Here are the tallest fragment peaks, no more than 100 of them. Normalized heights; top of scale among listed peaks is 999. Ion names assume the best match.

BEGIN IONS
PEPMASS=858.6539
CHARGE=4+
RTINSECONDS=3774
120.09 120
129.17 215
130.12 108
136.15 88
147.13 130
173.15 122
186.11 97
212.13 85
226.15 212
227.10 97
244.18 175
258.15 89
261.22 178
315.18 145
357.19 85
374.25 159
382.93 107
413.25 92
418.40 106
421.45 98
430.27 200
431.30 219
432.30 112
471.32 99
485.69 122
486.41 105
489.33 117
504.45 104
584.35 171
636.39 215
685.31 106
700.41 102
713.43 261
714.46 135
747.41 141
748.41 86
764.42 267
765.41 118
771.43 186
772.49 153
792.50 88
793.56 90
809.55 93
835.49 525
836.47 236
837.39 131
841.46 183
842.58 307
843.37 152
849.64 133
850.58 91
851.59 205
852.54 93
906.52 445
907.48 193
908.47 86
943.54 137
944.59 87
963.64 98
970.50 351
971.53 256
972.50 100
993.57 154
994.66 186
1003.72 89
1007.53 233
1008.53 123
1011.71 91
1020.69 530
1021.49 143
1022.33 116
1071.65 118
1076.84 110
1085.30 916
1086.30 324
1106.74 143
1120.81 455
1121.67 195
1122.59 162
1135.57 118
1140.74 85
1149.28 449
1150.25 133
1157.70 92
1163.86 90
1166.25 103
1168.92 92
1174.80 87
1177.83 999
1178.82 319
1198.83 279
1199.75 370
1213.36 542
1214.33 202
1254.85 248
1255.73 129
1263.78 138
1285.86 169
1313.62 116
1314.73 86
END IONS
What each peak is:
mz,ion
129.17,y1-H2O+
147.13,y1+
244.18,y2-NH3+
261.22,y2+
374.25,y3+
382.93,y6++
418.40,y7++
421.45,b7++
471.32,b4+
489.33,y4+
504.45,y9++
584.35,b5+
636.39,y5+
713.43,b6+
714.46,b6+ M+1
747.41,y6-NH3+ or b19+++
764.42,y6+
765.41,y6+ M+1
835.49,y7+
836.47,y7+ M+1
841.46,b7+
906.52,y8+
907.48,y8+ M+1
970.50,b8+
971.53,b8+ M+1
1003.72,y19++
1007.53,y9+
1008.53,y9+ M+1
1011.71,b17-H2O++
1020.69,b17++
1085.30,b18++
1120.81,b19++
1135.57,y11+
1149.28,b20++
1177.83,b21++
1213.36,b22++
1254.85,b23-H2O++
1263.78,b23++ or y13+
1313.62,b11+
1314.73,b11+ M+1
Candidate sequences:
  ARNELEQELDDLNDRLDEAGGATAAQM[Oxidation]DLNK (prob. 99%)
Mods: oxidation on M27; Theoretical neutral mass: 3430.5907 Da; Precursor error: -1.2 ppm; Matched intensity: 55%; Bond coverage: 21 of 30; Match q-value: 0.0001; Measured neutral mass: 3430.586 Da; Residues whose order the peaks leave open: A1-E4, L9-D11, N13-D17

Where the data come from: Sample: Exaiptasia diaphana. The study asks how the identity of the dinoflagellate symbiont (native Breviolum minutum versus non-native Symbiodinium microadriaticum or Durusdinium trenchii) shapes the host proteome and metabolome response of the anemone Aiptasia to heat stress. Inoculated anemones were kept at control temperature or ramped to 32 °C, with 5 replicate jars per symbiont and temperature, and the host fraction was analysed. Digested with trypsin. Measured on Orbitrap Fusion Lumos (HCD). Fragment masses are of low resolution, good to about 0.5 m/z.